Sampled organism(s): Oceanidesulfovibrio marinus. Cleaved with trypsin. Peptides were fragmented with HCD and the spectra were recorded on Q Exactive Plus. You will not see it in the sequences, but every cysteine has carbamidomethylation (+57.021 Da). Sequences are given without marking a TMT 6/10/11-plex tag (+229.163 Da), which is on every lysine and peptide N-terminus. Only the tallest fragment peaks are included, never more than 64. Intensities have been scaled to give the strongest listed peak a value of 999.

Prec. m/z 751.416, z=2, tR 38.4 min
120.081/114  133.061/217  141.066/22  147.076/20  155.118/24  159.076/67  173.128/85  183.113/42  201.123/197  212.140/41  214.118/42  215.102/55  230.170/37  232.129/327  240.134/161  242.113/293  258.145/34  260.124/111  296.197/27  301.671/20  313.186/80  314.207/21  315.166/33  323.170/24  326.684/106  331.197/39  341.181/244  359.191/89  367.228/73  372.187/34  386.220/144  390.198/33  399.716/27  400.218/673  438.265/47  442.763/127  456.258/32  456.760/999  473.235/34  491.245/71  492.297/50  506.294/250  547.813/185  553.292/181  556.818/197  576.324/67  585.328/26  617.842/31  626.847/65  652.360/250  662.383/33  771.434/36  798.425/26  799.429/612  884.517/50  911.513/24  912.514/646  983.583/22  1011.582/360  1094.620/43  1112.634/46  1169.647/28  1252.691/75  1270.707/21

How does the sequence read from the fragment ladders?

The precursor ion at m/z 751.416 carries charge 2+, so its neutral mass is 1500.817 Da.

The y ions, taken from the C-terminus, build up from water plus a proton (19.018):
y1 133.061: +114.043 = N
y2 232.129: +99.068 = V
y4 390.198: +158.069 = a gap consistent with A + S, or G + T
y5 491.245: +101.047 = T
Final y -> MH+: 1010.58 = an unresolved gap

b ions in order from the N-terminus, measured from a proton (1.007):
b1 367.228: +366.221 = H with the terminal +229.16
b2 438.265: +71.037 = A
b3 553.292: +115.027 = D
b4 652.360: +99.068 = V
b5 799.429: +147.069 = F
b6 912.514: +113.085 = L/I
b7 1011.582: +99.068 = V
b8 1112.634: +101.052 = T
b9 1169.647: +57.013 = G
b10 1270.707: +101.060 = T
From the final b ion to the full peptide (MH+, water subtracted): 213.11 = a gap consistent with G + R, or N + V

Matched to HADVFLVTGTVN, 1500.814 Da calc. The masses do not tell L from I, so that choice is not read from the ladders.

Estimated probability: 0.99
Assigned peaks: imm(F) = 120.081; y1 = 133.061; internal TG-18 = 141.066; internal TG = 159.076; internal VT-28 = 173.128; internal VT-18 = 183.113; internal VT = 201.123; y2-18 = 214.118; y2-17 = 215.102; cleaved tag = 230.170; y2 = 232.129; internal VTG-18 = 240.134; internal TGT-18 = 242.113; internal VTG = 258.145; internal TGT = 260.124; internal LVT-18 = 296.197; internal LVT = 314.207; y3-18 = 315.166; internal VTGT = 359.191; b1 = 367.228; y4-18 = 372.187; y4 = 390.198; b2 = 438.265; b6^2 = 456.760; y5-18 = 473.235; y5 = 491.245; b7^2 = 506.294; b8-18^2 = 547.813; b3 = 553.292; b8^2 = 556.818; b9-18^2 = 576.324; b9^2 = 585.328; b10-18^2 = 626.847; b4 = 652.360; a5 = 771.434; b5 = 799.429; a6 = 884.517; b6 = 912.514; a7 = 983.583; b7 = 1011.582; b8-18 = 1094.620; b8 = 1112.634; b9 = 1169.647; b10-18 = 1252.691; b10 = 1270.707